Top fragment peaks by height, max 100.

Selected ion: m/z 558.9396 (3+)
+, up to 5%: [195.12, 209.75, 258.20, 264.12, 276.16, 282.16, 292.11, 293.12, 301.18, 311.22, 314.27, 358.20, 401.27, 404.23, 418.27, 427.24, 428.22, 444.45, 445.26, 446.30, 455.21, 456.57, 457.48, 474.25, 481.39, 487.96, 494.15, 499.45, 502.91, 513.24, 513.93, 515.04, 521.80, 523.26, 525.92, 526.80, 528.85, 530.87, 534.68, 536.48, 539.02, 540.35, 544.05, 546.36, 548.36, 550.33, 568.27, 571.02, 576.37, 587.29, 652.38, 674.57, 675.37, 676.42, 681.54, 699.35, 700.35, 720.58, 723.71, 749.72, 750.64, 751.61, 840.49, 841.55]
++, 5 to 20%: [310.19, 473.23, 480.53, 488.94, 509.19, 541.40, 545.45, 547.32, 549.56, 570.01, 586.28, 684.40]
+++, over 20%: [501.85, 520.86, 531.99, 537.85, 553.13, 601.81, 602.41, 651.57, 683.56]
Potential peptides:
1) N[Deamidated]GHYIIPQM[Oxidation]ADRSR, 95%
PTMs: deamidation on N1 and oxidation on M9; Formula: C70H111N23O23S; Matched intensity: 40%; Observed mass: 1673.797 Da; Order not fixed by the main ion series: P7-R14
Annotated peaks: y8++ = 488.94 | y9++ = 545.45 | y10++ = 601.81 | y11++ = 683.56 | y12+++ = 501.85 | y13+++ = 520.86 | b3 = 310.19 | b4 = 473.23 | b6 = 699.35 | b3-H2O = 292.11 | b4-H2O = 455.21 | a3 = 282.16 | precursor-H2O+++ = 553.13 | b4 13C = 474.25 | b6 13C = 700.35

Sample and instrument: Recorded for this sample: run type: standard; material: synthetic tryptic peptide pool. The peptide ions were fragmented by CID; the mass spectrometer was Orbitrap Fusion ETD. Fragment masses are of low resolution, good to about 0.5 m/z. The sample consists of synthetic peptides.